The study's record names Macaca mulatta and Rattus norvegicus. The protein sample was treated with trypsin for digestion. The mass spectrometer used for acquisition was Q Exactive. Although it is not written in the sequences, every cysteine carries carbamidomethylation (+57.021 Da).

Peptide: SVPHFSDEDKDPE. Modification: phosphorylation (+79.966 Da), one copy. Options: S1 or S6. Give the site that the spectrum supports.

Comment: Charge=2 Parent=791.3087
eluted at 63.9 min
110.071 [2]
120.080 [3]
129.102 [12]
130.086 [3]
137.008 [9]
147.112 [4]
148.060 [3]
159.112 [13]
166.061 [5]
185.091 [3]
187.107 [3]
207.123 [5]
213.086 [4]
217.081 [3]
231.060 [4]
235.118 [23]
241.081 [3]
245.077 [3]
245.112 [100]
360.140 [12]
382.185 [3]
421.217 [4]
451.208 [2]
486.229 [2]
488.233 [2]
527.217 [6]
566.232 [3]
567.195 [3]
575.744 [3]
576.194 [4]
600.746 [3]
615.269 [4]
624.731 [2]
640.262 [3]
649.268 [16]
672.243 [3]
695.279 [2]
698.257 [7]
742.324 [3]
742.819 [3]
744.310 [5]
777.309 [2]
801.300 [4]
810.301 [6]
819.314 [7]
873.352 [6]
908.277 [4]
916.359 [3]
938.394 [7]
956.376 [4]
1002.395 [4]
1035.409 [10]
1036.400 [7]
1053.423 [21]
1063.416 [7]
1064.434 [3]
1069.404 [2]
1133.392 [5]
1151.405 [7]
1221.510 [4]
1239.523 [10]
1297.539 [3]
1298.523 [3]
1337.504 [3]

Site: S6. Peptide: SVPHFS(ph)DEDKDPE. The modification must be on S6, not on S1, to fit b2 at 187.107, b4 at 421.217 and y11++ at 698.257.

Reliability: 99%
Fragment ions:
110.071 → imm. H
120.080 → imm. F
148.060 → y1
159.112 → a2
185.091 → int DP-CO
187.107 → b2
207.123 → int PH-CO
213.086 → int DP
217.081 → int DE-CO
235.118 → int PH
245.077 → int DE
245.112 → y2
360.140 → y3
382.185 → int PHF
421.217 → b4
488.233 → y4
600.746 → y10-H3PO4++
649.268 → y11-H3PO4++
698.257 → y11++
742.324 → prec-H3PO4++
742.819 → prec-H3PO4++ isotope
916.359 → y8-H3PO4
1063.416 → y9-H3PO4
1239.523 → b11-H3PO4
1297.539 → y11-H3PO4
1337.504 → b11